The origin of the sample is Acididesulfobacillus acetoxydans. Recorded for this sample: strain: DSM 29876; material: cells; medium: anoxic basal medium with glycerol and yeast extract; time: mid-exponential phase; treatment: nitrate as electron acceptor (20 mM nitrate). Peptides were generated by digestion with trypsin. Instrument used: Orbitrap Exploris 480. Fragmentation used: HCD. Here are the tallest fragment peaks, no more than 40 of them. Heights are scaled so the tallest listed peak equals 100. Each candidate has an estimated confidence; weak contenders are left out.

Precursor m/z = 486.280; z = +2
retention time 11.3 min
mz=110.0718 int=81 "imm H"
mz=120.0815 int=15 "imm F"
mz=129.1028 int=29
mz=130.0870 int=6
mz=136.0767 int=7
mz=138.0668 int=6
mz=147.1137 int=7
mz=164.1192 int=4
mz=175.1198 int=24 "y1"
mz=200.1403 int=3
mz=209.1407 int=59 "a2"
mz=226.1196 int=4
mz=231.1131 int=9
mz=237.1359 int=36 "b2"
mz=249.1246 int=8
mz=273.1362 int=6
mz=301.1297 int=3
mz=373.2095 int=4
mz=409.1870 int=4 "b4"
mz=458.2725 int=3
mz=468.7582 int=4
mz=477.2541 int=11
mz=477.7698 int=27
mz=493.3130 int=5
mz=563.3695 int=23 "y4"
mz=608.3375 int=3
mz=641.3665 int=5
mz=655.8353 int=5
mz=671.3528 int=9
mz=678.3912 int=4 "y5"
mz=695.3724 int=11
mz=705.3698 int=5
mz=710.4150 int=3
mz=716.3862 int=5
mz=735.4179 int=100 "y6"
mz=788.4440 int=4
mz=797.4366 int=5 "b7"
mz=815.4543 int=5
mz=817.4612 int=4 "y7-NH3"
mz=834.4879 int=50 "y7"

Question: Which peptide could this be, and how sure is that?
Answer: {"HVGDIFKR": 0.99}

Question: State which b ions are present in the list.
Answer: b2, b4 and b7.